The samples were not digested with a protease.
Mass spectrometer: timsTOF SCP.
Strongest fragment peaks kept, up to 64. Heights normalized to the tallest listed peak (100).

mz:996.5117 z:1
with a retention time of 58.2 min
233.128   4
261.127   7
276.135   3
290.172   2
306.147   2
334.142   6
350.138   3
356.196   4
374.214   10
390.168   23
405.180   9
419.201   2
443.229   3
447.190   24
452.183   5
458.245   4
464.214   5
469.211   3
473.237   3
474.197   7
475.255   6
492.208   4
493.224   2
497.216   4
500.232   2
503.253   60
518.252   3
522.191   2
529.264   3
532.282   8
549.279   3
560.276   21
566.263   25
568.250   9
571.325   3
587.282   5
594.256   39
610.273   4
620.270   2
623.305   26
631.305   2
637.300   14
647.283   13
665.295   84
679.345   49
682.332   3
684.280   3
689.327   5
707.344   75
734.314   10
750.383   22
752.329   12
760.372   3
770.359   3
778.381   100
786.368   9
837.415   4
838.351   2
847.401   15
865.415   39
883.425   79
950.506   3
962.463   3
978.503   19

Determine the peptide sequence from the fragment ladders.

The neutral mass calculated from the precursor m/z 996.5117 and charge 1+ is 995.504 Da.

We read the y series from the C-terminus, starting from water plus a proton (19.018):
y? 290.172: +271.154 = an unassigned stretch
y? 623.305: +333.133 = possibly F + W, or M(+15.99) + W (order not shown)
y? 786.368: +163.063 = Y
y? 883.425: +97.057 = P
Last y -> MH+ (whole peptide): 113.09 = L/I

b ions: N-terminus first, starting mass one proton (1.007):
b? 374.214: +373.207 = an unassigned stretch
b? 503.253: +129.039 = E
b? 560.276: +57.023 = G
b? 707.344: +147.068 = F
b? 778.381: +71.037 = A
b? 865.415: +87.034 = S
Delta mass, final b ion to full peptide (MH+ minus water): 113.09 = L/I

Record: peptide IPYEGFASL, matched; mass 995.496 Da, calculated. The mass differences alone cannot distinguish L from I.

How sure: 0.99
Identified fragments:
233.13,internal PY-CO
261.13,internal PY
276.14,internal GFA
290.17,y3+
306.15,internal FAS
334.14,internal EGF
350.14,internal YEG
374.21,b3+
390.17,internal PYE
405.18,internal EGFA
447.19,internal PYEG
475.26,a4+
503.25,b4+
532.28,a5+
560.28,b5+
594.26,internal PYEGF
623.31,y6+
665.30,internal PYEGFA
679.35,a6+
689.33,b6-H2O+
707.34,b6+
750.38,a7+
760.37,b7-H2O+
778.38,b7+
786.37,y7+
837.42,a8+
847.40,b8-H2O+
865.42,b8+
883.43,y8+
978.50,parent-H2O+